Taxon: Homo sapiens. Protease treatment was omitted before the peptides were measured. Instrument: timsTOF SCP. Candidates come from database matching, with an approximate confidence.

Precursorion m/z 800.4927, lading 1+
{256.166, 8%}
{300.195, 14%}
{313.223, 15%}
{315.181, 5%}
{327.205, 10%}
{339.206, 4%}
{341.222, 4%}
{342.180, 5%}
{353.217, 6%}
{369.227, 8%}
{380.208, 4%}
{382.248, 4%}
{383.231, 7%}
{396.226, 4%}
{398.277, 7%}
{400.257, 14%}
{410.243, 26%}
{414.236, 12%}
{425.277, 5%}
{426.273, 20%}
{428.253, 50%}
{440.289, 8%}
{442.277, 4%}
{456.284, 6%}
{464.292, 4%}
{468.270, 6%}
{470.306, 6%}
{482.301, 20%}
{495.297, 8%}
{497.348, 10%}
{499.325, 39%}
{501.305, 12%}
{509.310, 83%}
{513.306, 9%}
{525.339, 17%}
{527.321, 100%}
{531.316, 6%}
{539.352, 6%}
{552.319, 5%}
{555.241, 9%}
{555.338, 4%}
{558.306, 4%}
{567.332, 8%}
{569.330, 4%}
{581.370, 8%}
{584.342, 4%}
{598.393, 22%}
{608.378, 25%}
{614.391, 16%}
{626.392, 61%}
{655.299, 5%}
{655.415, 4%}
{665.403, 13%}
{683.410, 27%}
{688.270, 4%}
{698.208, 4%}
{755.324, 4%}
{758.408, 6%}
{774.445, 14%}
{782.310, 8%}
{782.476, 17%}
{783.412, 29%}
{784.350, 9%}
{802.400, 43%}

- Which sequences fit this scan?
  SVLAGVVGV
ID confidence: 98%
Also possible: none close

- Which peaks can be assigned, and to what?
  y3-H2O 256.166, b3 300.195, int. AGVV 327.205, int. VLAG 341.222, b4-H2O 353.217, a5 400.257, b5-H2O 410.243, b5 428.253, a6 499.325, y6 501.305, b6-H2O 509.310, b6 527.321, a7 598.393, b7-H2O 608.378, y7 614.391, b7 626.392, a8 655.415, b8-H2O 665.403, b8 683.410, prec-H2O 782.476

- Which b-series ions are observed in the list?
  b3, b5, b6, b7 and b8.